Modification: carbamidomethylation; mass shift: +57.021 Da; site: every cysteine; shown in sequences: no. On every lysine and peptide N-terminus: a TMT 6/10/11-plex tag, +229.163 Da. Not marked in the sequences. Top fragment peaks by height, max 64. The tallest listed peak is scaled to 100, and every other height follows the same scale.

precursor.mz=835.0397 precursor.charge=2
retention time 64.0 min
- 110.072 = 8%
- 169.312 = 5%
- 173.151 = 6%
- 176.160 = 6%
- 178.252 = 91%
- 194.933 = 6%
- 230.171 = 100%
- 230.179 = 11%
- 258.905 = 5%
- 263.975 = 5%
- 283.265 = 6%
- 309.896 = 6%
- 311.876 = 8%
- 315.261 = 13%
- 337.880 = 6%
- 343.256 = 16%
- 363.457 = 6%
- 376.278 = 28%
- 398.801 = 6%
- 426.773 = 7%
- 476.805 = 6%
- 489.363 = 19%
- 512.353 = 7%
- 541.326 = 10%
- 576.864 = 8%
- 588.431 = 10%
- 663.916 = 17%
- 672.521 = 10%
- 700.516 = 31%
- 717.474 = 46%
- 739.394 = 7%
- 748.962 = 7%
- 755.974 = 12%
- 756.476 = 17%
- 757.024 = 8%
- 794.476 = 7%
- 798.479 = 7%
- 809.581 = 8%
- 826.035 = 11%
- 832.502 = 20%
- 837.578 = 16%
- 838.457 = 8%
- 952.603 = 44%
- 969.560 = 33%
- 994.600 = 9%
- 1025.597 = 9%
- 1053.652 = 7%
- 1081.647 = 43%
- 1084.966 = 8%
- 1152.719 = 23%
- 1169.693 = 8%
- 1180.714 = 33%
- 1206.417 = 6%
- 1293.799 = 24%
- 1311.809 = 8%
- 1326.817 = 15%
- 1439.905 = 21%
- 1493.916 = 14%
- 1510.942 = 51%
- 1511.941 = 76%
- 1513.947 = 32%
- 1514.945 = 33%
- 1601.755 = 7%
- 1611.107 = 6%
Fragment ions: 110.072 -> immonium H | 230.171 -> intact tag | 315.261 -> a1 | 343.256 -> b1 | 376.278 -> y1 | 476.805 -> b4^2 | 489.363 -> y2 | 541.326 -> b5^2 | 588.431 -> y3 | 663.916 -> y7^2 | 672.521 -> a2 | 700.516 -> b2 | 717.474 -> y4 | 739.394 -> internal KHDE | 809.581 -> a3 | 826.035 -> precursor-18^2 | 832.502 -> y5 | 837.578 -> b3 | 952.603 -> b4 | 969.560 -> y6 | 1053.652 -> a5 | 1081.647 -> b5 | 1152.719 -> a6 | 1180.714 -> b6 | 1293.799 -> b7 | 1326.817 -> y7
Best match: IKHDEVLK
How sure: confident
Molecular formula: C68[13C]12H136N15[15N]3O19; Precursor mass error: +6.3 ppm; Intensity explained: 52%; Bonds covered: 7 of 7; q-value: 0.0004; Protein: Peptidase M16 domain protein (Dhaf_3667, B8FQZ7); Organism: Desulfitobacterium hafniense; Measured neutral mass: 1668.065 Da

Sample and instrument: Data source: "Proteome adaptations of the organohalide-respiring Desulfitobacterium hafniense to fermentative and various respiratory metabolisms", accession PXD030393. Sample from Desulfitobacterium hafniense DCB-2. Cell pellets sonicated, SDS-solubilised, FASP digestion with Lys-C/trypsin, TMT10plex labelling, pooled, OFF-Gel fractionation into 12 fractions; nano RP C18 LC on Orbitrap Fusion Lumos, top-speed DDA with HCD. Sample conditions: strain: DCB-2; material: cells; extract: OFF-Gel peptide fraction; fraction: 09. The protease here was trypsin. MS2 spectra: HCD, acquired on Orbitrap Fusion Lumos.